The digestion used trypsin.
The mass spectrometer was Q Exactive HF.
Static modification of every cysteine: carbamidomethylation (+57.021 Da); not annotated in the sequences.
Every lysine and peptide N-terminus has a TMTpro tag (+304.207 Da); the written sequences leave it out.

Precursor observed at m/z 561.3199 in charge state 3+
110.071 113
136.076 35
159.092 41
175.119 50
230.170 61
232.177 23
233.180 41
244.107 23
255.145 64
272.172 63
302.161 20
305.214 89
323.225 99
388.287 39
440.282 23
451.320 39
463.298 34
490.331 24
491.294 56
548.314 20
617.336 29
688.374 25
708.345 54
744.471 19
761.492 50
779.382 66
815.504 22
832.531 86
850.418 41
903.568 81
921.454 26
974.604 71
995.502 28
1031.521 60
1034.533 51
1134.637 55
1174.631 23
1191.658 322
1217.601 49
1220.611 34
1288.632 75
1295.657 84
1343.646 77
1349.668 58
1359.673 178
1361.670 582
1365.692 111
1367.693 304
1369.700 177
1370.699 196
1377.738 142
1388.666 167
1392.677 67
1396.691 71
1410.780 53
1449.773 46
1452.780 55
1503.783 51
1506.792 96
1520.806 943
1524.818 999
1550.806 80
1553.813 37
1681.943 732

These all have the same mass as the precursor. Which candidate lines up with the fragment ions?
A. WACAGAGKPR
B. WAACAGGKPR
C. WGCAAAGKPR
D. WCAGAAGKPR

C.

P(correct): 99%
Annotation: 175.119: y1, 272.172: y2, 761.492: y4, 832.531: y5, 903.568: y6, 974.604: y7, 1134.637: y8, 1191.658: y9, 491.294: b1, 548.314: b2, 708.345: b3, 779.382: b4, 850.418: b5, 921.454: b6, 1410.780: b8, 255.145: y2-17, 744.471: y4-17, 815.504: y5-17, 1174.631: y9-17, 463.298: a1, 1681.943: parent, 159.092: imm W, 305.214: intact tag